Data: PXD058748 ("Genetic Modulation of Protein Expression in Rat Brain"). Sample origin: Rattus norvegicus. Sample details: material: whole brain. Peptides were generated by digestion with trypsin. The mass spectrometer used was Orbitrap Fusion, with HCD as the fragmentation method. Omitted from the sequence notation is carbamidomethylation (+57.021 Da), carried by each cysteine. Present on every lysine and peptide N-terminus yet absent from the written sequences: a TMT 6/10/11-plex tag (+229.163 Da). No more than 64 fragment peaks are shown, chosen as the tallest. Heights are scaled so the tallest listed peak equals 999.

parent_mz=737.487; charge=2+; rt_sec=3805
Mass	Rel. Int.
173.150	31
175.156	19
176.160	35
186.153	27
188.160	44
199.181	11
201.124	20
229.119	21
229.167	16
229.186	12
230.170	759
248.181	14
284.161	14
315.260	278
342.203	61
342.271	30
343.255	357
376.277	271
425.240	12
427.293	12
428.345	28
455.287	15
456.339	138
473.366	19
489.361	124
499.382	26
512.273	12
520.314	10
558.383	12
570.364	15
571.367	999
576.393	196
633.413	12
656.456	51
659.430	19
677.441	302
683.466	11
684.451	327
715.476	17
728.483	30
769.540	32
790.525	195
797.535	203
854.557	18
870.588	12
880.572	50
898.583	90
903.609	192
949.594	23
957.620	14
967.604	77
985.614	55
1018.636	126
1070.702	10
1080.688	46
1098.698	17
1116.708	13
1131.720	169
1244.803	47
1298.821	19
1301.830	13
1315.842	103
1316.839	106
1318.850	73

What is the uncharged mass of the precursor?
It is 1472.959 Da, since (m/z − 1.00728) × 2 gives that value.

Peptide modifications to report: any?
No, none to report.

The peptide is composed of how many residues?
9 residues.

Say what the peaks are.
{"b3": 571.367, "tag ion": 230.170, "b1": 343.255, "b4": 684.451, "y4": 677.441, "a1": 315.260, "y1": 376.277, "b5": 797.535, "y3": 576.393, "y5": 790.525, "y6": 903.609, "y8": 1131.720, "b2": 456.339, "y7": 1018.636, "y2": 489.361, "b6": 898.583, "b7-H2O": 967.604, "internal LDI": 342.203, "b7": 985.614, "a4": 656.456, "b6-H2O": 880.572, "b8-H2O": 1080.688, "a5": 769.540, "precursor-H2O^2+": 728.483, "a2": 428.345, "internal LD": 229.119, "internal SL": 201.124, "y4-H2O": 659.430, "b8": 1098.698, "internal LDII": 455.287, "a7": 957.620, "y3-H2O": 558.383, "a6": 870.588, "a8": 1070.702}

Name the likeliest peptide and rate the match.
{"ILDIITSLK": 0.99}

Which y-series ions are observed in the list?
y1, y2, y3, y4, y5, y6, y7 and y8.

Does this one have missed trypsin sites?
No.

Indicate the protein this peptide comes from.
Beta-hexosaminidase subunit beta (Hexb, Q6AXR4), residues 369 to 377; it is shared, with other genes numbering 1.